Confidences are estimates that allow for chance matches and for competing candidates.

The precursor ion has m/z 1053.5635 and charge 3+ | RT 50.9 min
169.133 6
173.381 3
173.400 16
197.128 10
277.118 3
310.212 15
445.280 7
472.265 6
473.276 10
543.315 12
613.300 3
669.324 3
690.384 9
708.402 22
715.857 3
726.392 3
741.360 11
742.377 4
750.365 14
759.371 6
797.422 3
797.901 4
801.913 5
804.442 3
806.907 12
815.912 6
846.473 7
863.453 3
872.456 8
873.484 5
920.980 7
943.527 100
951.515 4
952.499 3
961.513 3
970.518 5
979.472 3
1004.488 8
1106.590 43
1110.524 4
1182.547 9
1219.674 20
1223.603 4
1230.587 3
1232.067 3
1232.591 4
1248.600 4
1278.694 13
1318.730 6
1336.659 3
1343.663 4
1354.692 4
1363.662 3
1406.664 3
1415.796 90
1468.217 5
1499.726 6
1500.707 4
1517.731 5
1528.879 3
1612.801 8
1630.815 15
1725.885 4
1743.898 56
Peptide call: EFLSYVQHPELSSLLPVLYPGVFPDLAK (prob. 99%)
Monoisotopic mass: 3157.6740 Da | Mass error: -1.7 ppm | Share of listed intensity explained: 79% | Backbone bonds with an ion: 15 of 27 | Source protein: DUF4331 domain-containing protein (FEAC_10440, A0A0D8FVY5) | Protein positions: 298-325 | Neutral mass: 3157.669 Da
Marked peaks: 169.133 int PV-CO, 197.128 int PV, 277.118 b2, 310.212 int LPV, 472.265 y9^2+, 473.276 int PVLY, 543.315 y5, 613.300 int PGVFPD, 690.384 y6, 708.402 y13^2+, 715.857 b12^2+, 750.365 b13-H2O^2+, 759.371 b13^2+, 806.907 b14-H2O^2+, 815.912 b14^2+, 846.473 y8, 863.453 b15-H2O^2+, 872.456 b15^2+, 920.980 b16^2+, 943.527 y9, 961.513 b17-H2O^2+, 970.518 b17^2+, 1004.488 b8, 1106.590 y10, 1219.674 y11, 1230.587 b10, 1343.663 b11, 1415.796 y13, 1499.726 b13-H2O, 1500.707 b13-NH3, 1517.731 b13, 1528.879 y14, 1612.801 b14-H2O, 1630.815 b14, 1725.885 b15-H2O, 1743.898 b15

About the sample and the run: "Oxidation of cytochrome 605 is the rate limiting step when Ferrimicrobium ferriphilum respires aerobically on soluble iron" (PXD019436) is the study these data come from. The sample under study is from Ferrimicrobium acidiphilum DSM 19497. Digested with trypsin. Fragmentation by HCD; spectra measured on Orbitrap Fusion.